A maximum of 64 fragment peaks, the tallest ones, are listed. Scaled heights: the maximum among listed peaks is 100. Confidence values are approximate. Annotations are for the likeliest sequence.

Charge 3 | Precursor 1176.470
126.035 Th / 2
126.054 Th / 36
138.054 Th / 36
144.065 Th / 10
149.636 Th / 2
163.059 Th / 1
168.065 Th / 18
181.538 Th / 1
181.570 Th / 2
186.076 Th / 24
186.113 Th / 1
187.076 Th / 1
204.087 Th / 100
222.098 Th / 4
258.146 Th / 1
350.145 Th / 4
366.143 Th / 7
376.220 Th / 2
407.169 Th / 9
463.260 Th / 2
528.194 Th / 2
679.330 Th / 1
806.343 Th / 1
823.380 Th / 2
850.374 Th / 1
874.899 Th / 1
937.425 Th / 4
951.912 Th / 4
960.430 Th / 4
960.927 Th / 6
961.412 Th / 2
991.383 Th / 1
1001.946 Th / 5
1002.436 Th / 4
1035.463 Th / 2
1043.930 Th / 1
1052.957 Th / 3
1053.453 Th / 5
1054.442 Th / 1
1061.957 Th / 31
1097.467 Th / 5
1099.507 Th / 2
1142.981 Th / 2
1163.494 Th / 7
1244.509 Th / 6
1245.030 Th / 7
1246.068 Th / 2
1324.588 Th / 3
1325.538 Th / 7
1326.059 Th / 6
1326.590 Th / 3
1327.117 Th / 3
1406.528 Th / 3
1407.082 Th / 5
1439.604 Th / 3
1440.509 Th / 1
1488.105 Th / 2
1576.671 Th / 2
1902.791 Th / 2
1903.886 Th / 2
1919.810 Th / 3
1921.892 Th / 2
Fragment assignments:
376.220	y3 +TQK
463.260	y4 +S
679.330	y6 +SE
850.374	y8 +GN
937.425	y9 +S
1097.467	y10 +C(+57.02)
1324.588	y12 +NI
1439.604	y13 +D
1576.671	y14 +H
823.380	b8
258.146	y2-NH3
806.343	b8-NH3
138.054	oxonium HexNAc fragment
144.065	oxonium HexNAc fragment
168.065	oxonium HexNAc-2H2O
186.076	oxonium HexNAc-H2O
204.087	oxonium HexNAc
366.143	oxonium HexHexNAc
528.194	oxonium Hex2HexNAc
960.430	Y0^2
1061.957	Y1^2
1163.494	Y2^2
1244.509	Y3^2
1325.538	Y4^2
1919.810	Y0
960.927	Y0^2 M+1
Best candidate: GNATHDNIC(+57.02)SGNSESTQK plus an N-glycan near 1607 Da; its composition is open, taking the precursor as the M+1 isotope peak
Probability: 90%
Also possible: none in contention
Measured neutral mass: 3526.388 Da

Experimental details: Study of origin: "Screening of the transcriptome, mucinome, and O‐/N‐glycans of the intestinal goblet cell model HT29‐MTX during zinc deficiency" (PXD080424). The sample was obtained from Homo sapiens. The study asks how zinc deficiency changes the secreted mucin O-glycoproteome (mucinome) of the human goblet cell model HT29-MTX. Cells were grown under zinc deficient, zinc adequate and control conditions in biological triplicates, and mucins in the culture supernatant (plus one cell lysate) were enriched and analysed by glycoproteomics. Digestion: trypsin. Precursors were fragmented using HCD; instrument: Orbitrap Eclipse.